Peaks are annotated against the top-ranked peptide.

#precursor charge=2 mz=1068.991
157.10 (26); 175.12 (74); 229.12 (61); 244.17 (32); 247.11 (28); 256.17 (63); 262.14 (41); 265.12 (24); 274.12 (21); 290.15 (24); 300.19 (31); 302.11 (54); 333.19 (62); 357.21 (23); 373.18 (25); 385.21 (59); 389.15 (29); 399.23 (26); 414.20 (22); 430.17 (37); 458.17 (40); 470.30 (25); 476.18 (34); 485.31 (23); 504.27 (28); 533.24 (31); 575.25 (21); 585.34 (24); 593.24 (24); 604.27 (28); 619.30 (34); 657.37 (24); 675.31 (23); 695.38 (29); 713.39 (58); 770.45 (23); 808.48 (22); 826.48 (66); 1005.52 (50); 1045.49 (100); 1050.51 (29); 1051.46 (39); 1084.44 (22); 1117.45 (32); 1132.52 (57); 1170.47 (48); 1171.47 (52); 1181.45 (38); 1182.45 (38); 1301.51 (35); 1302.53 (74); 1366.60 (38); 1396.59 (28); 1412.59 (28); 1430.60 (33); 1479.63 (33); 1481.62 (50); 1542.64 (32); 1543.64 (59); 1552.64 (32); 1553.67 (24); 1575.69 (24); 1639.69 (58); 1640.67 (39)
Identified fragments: 262.14 [y2], 504.27 [y4], 619.30 [y5], 1045.49 [y9], 1132.52 [y10], 1366.60 [y12], 1481.62 [y13], 1552.64 [y14], 1639.69 [y15], 157.10 [b2], 256.17 [b3], 385.21 [b4], 373.18 [y3-18], 1575.69 [y15-64]
ID: GVVELSADSM(ox)SPSNQDLEDK
P(correct): 0.99
Close rivals: n/a
Chemical formula: C86H141N23O38S
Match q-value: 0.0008
Neutral mass: 2135.967 Da
Cleavage: one end was not made by the enzyme
Order not shown by the fragments: G1-V2, S9-M10, P12-Q15, L17-E18, D19-K20

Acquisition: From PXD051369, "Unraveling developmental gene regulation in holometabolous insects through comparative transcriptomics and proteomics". The sample originates from Bombyx mori. Conditions of this sample: material: whole animal; time: egg, freshly laid (white); stage: egg. Peptides were generated by digestion with trypsin. Spectra were acquired by HCD fragmentation; the instrument was Orbitrap Exploris 480.